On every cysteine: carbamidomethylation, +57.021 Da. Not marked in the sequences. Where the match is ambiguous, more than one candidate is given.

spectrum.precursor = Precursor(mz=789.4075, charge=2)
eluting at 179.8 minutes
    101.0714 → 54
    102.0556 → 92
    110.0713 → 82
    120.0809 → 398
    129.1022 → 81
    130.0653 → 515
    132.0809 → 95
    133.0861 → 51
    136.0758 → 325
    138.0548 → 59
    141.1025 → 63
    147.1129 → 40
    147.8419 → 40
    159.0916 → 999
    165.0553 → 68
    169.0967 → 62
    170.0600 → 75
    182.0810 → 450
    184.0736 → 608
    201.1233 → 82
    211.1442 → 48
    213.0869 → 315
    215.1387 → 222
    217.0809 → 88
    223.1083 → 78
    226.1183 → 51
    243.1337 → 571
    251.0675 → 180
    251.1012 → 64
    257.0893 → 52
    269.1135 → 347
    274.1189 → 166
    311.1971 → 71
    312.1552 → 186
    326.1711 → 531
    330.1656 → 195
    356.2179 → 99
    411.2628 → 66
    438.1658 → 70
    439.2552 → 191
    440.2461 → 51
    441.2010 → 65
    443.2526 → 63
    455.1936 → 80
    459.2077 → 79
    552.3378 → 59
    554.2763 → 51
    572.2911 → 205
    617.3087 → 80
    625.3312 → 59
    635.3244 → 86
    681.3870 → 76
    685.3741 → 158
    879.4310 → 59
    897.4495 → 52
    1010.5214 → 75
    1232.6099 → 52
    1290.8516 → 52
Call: IEISELPDLLWSY
Conf.: 0.99
Mods: none; Formula: C75H112N14O23; Error: -1.3 ppm; Matched intensity: 63%; Backbone bonds with an ion: 9 of 12; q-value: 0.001; Protein match: Uncharacterized protein (D9Q98_005660, A0A9D4TMD6); Protein's organism: Chlorella vulgaris; Specificity: one end was not made by the enzyme; Order not shown by the fragments: I1-E2, P7-D8
Annotation:
  182.0810 y1
  269.1135 y2
  455.1936 y3
  243.1337 b2
  356.2179 b3
  443.2526 b4
  572.2911 b5
  685.3741 b6
  897.4495 b8
  251.1012 y2-H2O
  554.2763 b5-H2O
  879.4310 b8-H2O
  215.1387 a2
  201.1233 internal-IS
  211.1442 internal-LP
  213.0869 internal-PD
  217.0809 internal-SE
  274.1189 internal-WS
  312.1552 internal-EIS-H2O
  326.1711 internal-LPD
  330.1656 internal-EIS
  439.2552 internal-LPDL
  459.2077 internal-EISE
  625.3312 internal-PDLLW
  102.0556 imm E
  136.0758 imm Y
  159.0916 imm W

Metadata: Origin (species): Chlorella vulgaris. Conditions of this sample: material: whole cells; treatment: spark discharge; extract: pellet; time: directly processed. Digestion enzyme: trypsin. These are HCD spectra acquired on Q Exactive.